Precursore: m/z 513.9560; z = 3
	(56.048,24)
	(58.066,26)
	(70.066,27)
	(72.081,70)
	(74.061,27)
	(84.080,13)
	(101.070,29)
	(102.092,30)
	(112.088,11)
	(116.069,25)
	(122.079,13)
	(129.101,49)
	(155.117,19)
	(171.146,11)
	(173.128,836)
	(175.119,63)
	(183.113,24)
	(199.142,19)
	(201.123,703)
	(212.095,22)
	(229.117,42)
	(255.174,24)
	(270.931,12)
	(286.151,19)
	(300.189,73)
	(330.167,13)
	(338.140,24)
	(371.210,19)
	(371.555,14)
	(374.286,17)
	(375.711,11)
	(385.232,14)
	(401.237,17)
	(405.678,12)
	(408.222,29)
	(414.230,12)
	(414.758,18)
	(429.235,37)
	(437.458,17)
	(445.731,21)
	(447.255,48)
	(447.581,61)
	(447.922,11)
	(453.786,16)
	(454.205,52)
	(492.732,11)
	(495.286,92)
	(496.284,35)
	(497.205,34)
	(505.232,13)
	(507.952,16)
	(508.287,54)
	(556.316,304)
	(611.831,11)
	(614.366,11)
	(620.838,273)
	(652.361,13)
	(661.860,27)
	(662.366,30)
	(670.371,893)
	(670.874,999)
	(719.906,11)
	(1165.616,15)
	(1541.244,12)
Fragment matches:
ion	m/z
y1	175.119
y7++	414.758
y10++	556.316
y11++	620.838
y11+++	414.230
y12++	670.371
y13++	719.906
b2	201.123
b3	300.189
b4	429.235
y11-H2O++	611.831
y12-NH3++	661.860
b2-H2O	183.113
a1	74.061
a2	173.128
a4	401.237
precursor-H2O+++	507.952
precursor-NH3+++	508.287
internal VV	199.142
internal VE	229.117
immonium P	70.066
immonium V	72.081
immonium K-NH3	84.080
immonium R-NH3	112.088
y12-NH3++ 13C	662.366
y12++ 13C	670.874
Peptide call: TVVEPADRNAAIKR
ID confidence: strong
Formula: C65H114N22O21
Calculated mass: 1538.8529 Da
Precursor mass error: -4.4 ppm
Intensity explained: 83%
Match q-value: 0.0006
Measured neutral mass: 1538.846 Da

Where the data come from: Digestion: trypsin. Fragmentation = CID.